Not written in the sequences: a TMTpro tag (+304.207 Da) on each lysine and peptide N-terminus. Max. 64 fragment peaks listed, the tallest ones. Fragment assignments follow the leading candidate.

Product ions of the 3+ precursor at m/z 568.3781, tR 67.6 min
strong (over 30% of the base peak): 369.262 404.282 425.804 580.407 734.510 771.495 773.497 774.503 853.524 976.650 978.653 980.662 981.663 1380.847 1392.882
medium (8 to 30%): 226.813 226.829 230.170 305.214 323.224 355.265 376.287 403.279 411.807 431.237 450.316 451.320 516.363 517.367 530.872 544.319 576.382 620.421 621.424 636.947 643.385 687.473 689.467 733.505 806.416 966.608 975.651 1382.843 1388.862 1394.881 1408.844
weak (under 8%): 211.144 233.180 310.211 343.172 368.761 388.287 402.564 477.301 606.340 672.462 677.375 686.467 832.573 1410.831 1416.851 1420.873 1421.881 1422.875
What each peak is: y8 = 853.524, b2++ = 425.804, b1++ = 369.262, b5++ = 580.407, b4++ = 530.872, y9 = 966.608, cleaved tag = 305.214, y5 = 544.319, y6 = 643.385, b6++ = 636.947, y4 = 431.237, y3-NH3 = 343.172, internal PLV = 310.211, b7++ = 672.462
First choice: KIPLVIANAR, near certain
Molecular formula: C66[13C]14H141N17[15N]4O18
Explained intensity: 24%
Cleavages seen: 6 of 9
Order not shown by the fragments: P3-L4, N8-R10

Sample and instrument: Proteins were proteolysed with trypsin. Instrument of acquisition: Orbitrap Fusion Lumos.